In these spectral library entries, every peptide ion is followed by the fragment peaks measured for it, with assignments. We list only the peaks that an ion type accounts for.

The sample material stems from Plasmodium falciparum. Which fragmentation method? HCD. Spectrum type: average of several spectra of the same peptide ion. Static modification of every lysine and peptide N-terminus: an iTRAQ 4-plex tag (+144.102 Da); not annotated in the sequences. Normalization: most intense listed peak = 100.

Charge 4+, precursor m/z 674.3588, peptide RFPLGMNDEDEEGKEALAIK
145.11 (23) <cleaved tag>, 291.21 (100) <y1>, 404.30 (59) <y2>, 475.34 (56) <y3>, 480.76 (28) <b7²⁺>, 529.77 (15) <b8-NH3²⁺>,
538.28 (86) <b8²⁺>, 559.37 (38) <y8²⁺>, 588.42 (27) <y4>, 602.80 (30) <b9²⁺>, 623.89 (31) <y9²⁺>, 636.32 (21) <b14³⁺>,
659.46 (17) <y5>, 660.31 (34) <b10²⁺>, 669.85 (23) <parent-H2O⁴⁺>, 670.10 (39) <parent-NH3⁴⁺>, 670.35 (31) <parent-NH3⁴⁺+i>, 679.40 (15) <y10-H2O²⁺>,
688.41 (21) <y10²⁺>, 715.44 (50) <b5>, 745.92 (21) <y11²⁺>, 810.44 (19) <y12²⁺>, 846.47 (18) <b6>
Match confidence: 0.99

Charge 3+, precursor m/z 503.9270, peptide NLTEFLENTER
102.06 (9) <E immonium>, 175.12 (17) <y1>, 243.13 (5) <LE internal>, 304.16 (7) <y2>, 405.21 (10) <y3>, 455.27 (5) <b3-H2O>,
473.28 (8) <b3>, 502.23 (5) <y4-NH3>, 519.25 (51) <y4>, 584.31 (8) <b4-H2O>, 602.33 (69) <b4>, 630.28 (26) <y5-H2O>,
631.27 (16) <y5-NH3>, 648.29 (100) <y5>, 721.40 (10) <a5>, 749.39 (87) <b5>, 761.38 (31) <y6>, 862.49 (5) <b6>,
908.45 (7) <y7>
Match confidence: 0.99